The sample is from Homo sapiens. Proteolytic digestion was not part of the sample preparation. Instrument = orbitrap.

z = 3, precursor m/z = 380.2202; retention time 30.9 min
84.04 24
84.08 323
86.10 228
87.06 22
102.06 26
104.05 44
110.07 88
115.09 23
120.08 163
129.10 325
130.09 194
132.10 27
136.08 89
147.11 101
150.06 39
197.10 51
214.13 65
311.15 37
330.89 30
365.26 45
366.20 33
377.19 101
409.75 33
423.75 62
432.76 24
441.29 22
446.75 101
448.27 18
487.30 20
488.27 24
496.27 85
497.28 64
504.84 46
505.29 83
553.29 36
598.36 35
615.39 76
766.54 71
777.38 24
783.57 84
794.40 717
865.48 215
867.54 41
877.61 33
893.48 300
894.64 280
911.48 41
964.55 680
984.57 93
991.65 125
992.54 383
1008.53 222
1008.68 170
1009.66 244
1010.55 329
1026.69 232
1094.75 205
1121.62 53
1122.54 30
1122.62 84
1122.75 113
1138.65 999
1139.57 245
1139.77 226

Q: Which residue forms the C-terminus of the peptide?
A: Lysine, K.

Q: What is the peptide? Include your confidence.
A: GRYFGGRVVK
ID confidence: 99%
Lower-ranked matches: nothing close

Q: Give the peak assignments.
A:
84.08 → K-17 immonium
120.08 → F immonium
129.10 → y1-18
130.09 → y1-17
136.08 → Y immonium
147.11 → y1
197.10 → b2-17
214.13 → b2
311.15 → b6-17^2
377.19 → b3
598.36 → y6-17
615.39 → y6
777.38 → b7-17
794.40 → b7
865.48 → a8
893.48 → b8
964.55 → a9
992.54 → b9
1138.65 → p

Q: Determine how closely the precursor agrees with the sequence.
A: Referenced to the computed m/z of 380.2208, the error is -1.7 ppm.